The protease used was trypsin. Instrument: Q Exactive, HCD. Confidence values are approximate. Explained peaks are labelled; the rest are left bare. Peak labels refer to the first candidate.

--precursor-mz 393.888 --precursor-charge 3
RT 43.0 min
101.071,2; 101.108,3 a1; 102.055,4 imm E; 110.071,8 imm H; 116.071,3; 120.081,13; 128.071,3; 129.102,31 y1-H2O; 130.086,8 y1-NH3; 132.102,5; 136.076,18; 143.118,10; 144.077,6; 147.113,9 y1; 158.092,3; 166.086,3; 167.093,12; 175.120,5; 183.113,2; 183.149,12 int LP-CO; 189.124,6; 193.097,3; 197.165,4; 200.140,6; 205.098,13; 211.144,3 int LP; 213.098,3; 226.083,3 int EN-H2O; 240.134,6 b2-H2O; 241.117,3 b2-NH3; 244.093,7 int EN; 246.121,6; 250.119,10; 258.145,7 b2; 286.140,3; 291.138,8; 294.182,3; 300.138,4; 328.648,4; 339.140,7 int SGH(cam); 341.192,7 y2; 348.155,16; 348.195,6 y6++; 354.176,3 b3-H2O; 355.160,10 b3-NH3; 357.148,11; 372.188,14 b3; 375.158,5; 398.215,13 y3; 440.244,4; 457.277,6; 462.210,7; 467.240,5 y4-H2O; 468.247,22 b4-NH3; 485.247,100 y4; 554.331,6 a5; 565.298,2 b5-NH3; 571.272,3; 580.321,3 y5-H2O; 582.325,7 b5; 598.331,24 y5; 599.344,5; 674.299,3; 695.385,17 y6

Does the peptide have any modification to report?
Yes, list carbamidomethylation on H9.

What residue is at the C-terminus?
Lysine, K.

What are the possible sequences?
  KENLPISGH(cam)K: 90%

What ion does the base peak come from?
The m/z 485.247 peak is y4, meaning the last 4 residues (SGHK), charge 1+.